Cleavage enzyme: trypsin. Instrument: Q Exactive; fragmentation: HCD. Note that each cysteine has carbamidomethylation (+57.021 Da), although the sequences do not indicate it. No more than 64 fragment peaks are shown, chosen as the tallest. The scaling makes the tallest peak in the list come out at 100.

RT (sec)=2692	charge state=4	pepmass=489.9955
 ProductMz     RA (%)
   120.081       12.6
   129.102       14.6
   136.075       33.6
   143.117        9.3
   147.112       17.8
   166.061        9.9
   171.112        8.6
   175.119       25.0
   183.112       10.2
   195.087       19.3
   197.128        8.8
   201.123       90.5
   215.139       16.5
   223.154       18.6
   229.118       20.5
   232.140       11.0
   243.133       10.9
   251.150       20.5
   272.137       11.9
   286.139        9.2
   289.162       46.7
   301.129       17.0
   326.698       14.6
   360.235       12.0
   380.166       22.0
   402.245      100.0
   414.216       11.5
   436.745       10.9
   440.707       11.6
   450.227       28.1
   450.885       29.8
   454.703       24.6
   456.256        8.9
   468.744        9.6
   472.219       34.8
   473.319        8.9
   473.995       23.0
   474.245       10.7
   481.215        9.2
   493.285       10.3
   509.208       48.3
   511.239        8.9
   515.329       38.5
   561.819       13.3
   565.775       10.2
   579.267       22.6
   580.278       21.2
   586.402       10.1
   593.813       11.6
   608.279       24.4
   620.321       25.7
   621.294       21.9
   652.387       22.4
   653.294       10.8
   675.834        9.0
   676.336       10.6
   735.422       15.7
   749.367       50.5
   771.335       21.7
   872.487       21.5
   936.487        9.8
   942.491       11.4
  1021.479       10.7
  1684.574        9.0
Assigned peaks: y4 = 402.245, internal EV-CO = 201.123, b5 = 509.208, y3 = 289.162, y5 = 515.329, immonium Y = 136.075, y1 = 175.119, b8++ = 454.703, b6 = 608.279, prec-CH4SO++++ = 473.995, y6 = 652.387, b4 = 380.166, b7 = 771.335, y8-CH4SO = 872.487, a6 = 580.278, internal HI = 251.150, internal EV = 229.118, b2 = 195.087, internal HI-CO = 223.154, internal YH = 301.129, y7-CH4SO = 735.422, y6++ = 326.698, y10-CH4SO++ = 561.819, y3-NH3 = 272.137, y10++ = 593.813, y2 = 232.140, y8-CH4SO++ = 436.745, b11++ = 653.294, prec-CH4SO++++ iso1 = 474.245, b9 = 1021.479, y8 = 936.487, y8++ = 468.744, internal LG-CO = 143.117, a5 = 481.215, b9++ = 511.239, internal LG = 171.112
Shortlist:
- HGGQEVYHIHM[Oxidation]HLLGGR (prob. 0.99)
Calculated mass: 1955.9537 Da
Precursor error: -0.4 ppm
Matched intensity: 65%
Bond coverage: 13 of 16
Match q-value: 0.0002
Order taken from the database: H1-G2, G3-Q4, H10-M11